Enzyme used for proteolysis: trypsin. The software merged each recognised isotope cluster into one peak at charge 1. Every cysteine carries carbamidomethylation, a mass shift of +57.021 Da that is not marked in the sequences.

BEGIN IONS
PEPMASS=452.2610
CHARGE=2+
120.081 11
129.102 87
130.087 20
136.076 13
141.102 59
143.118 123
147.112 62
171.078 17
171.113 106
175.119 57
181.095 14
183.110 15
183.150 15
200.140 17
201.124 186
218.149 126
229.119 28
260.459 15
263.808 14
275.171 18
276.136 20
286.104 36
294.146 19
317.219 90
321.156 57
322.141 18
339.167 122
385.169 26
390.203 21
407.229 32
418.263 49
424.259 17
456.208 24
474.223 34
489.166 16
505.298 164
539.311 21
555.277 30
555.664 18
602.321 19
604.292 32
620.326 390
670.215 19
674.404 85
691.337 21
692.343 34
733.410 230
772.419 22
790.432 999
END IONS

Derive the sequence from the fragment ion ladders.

Precursor (2+) at m/z 452.2610: neutral mass 902.507 Da.

y-ion ladder, read starting at the C-terminus, from H2O plus a proton (19.018):
y1 147.112: +128.094 = K
y2 218.149: +71.037 = A
y3 317.219: +99.070 = V
y4 418.263: +101.044 = T
y5 505.298: +87.035 = S
y6 620.326: +115.028 = D
y7 733.410: +113.084 = L/I
y8 790.432: +57.022 = G
Intact peptide (MH+) less the final y ion: 113.08 = L/I

The matched peptide reads LGLDSTVAK and has a calculated mass of 902.507 Da. Telling L from I takes more than these masses.

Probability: 0.99
Labelled peaks:
y1-H2O: 129.102
y1-NH3: 130.087
a2: 143.118
y1: 147.112
b2: 171.113
y2-H2O: 200.140
y2-NH3: 201.124
y2: 218.149
internal LD: 229.119
y3: 317.219
y4: 418.263
y5: 505.298
y6-H2O: 602.321
y6: 620.326
y7: 733.410
y8-H2O: 772.419
y8: 790.432